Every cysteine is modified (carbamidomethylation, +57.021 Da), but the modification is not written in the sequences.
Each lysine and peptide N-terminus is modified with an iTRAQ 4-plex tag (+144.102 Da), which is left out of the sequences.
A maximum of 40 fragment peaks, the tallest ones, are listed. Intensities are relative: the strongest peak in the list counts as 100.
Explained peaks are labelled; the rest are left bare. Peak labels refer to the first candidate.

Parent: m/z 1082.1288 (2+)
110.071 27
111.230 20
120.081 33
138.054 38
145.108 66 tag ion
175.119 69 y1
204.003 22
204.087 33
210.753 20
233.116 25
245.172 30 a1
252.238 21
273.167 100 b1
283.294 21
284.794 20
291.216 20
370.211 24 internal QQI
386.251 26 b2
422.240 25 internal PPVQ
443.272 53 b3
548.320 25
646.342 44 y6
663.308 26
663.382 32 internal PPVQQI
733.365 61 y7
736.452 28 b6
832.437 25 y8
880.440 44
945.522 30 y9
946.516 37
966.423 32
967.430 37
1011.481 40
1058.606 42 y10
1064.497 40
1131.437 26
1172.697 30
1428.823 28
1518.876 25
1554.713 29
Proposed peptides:
1. QLGPPVQQIILVSPMGVSR - near certain
Modified residues: only the fixed ones
Monoisotopic mass: 2162.2367 Da
Precursor mass error: +2.9 ppm
Bonds covered: 10 of 18
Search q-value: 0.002
From protein: General vesicular transport factor p115 (Uso1, Q9Z1Z0)
Position in protein: 152-170
Protein's organism: Mus musculus

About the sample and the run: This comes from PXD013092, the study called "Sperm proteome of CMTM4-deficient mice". In terms of species, the sample is from Mus musculus. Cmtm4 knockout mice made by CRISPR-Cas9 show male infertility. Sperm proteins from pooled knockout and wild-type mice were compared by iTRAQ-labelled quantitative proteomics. Cleaved with trypsin. MS used: Q Exactive.